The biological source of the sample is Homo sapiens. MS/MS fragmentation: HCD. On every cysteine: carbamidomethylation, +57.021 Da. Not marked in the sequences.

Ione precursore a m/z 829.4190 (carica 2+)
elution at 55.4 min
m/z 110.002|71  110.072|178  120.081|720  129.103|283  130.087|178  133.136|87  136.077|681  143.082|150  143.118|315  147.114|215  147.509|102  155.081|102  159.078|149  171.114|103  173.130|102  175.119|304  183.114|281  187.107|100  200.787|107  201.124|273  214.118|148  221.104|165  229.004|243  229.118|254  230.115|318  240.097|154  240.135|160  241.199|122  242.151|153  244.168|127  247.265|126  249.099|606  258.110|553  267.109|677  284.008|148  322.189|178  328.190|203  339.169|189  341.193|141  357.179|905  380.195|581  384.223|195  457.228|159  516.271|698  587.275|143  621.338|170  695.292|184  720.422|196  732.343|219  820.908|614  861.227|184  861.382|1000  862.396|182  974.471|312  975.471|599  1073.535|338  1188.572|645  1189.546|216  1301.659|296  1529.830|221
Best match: QEVIDVLETDGHFR
Certainty: 99%
Close rivals: none close
Calculated mass: 1656.8107 Da
Matched intensity: 49%
From protein: Nucleobindin-1 (NUCB1, Q02818)
Organism: Homo sapiens
Observed mass: 1656.823 Da
Stretches of unproven order: Q1-E2, T9-D10, G11-H12
Marked peaks: 175.119 is y1; 322.189 is y2; 516.271 is y4; 732.343 is y6; 861.382 is y7; 974.471 is y8; 1073.535 is y9; 1188.572 is y10; 1301.659 is y11; 258.110 is b2; 357.179 is b3; 240.097 is b2-H2O; 339.169 is b3-H2O; 230.115 is a2; 820.908 is parent-NH3 2+; 201.124 is internal EV-CO; 229.118 is internal EV; 328.190 is internal VID; 457.228 is internal EVID; 110.072 is immonium H; 120.081 is immonium F